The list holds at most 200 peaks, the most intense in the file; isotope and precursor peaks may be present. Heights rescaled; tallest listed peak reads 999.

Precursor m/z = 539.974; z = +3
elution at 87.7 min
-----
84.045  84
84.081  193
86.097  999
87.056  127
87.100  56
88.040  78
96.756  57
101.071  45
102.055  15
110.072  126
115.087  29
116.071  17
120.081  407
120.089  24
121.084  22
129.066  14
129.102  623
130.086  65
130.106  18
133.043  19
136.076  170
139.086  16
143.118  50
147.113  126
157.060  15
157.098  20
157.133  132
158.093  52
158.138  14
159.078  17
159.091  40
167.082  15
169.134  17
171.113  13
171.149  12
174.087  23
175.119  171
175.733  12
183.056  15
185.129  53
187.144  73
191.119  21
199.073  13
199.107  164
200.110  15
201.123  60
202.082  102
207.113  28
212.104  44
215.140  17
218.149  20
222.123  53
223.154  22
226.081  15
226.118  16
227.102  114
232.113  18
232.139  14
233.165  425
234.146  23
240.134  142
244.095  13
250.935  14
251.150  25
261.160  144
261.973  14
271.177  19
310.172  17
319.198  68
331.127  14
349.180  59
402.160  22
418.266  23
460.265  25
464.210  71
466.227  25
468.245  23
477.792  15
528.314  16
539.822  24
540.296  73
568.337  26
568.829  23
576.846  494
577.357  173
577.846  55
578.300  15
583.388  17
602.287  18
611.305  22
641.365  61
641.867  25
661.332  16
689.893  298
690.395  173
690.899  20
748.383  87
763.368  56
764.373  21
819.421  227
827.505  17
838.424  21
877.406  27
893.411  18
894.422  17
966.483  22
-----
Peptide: (-17.03)-QKPEPTTNRPVVLR
Est. probability: 0.99
Chemical formula: C71H120N22O21; Calculated monoisotopic mass: 1616.8998 Da; Explained intensity: 39%; Backbone bonds with an ion: 7 of 13; Protein: J domain-containing protein (TRIADDRAFT_21978, B3RR77); Protein positions: 718-731; Neutral mass: 1616.900 Da; Residues the ladder does not order: Q1-K2, T7-R9, P10-L13
Fragment ions: 175.119 [y1] | 583.388 [y5] | 477.792 [y8^2] | 528.314 [y9^2] | 576.846 [y10^2] | 641.365 [y11^2] | 689.893 [y12^2] | 460.265 [y12^3] | 240.134 [b2] | 466.227 [b4] | 158.093 [y1-NH3] | 271.177 [y2-NH3] | 568.337 [y10-NH3^2] | 222.123 [b2-H2O] | 84.045 [a1] | 84.081 [Imm-K-NH3] | 86.097 [Imm-L/I] | 87.056 [Imm-N] | 101.071 [Imm-Q] | 102.055 [Imm-E] | 87.100 [Imm-L/I 13C] | 641.867 [y11^2 13C] | 690.395 [y12^2 13C] | 690.899 [y12^2 13C2]
Likely interfering peptide: IFASNEVTAK, 2+, precursor 540.29. Ions: 147.113 [y1] | 218.149 [y2] | 261.160 [b2] | 319.198 [y3] | 418.266 [y4] | 748.383 [y7] | 819.421 [y8] | 966.483 [y9]

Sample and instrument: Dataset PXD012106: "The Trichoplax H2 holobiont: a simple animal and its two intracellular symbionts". The sample comes from Trichoplax sp. H2. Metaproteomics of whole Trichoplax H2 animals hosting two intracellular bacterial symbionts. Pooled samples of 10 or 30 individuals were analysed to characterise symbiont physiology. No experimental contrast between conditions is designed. Sample conditions: material: whole animals. Protein digestion was performed with trypsin. MS instrument: Q Exactive | fragmentation: HCD.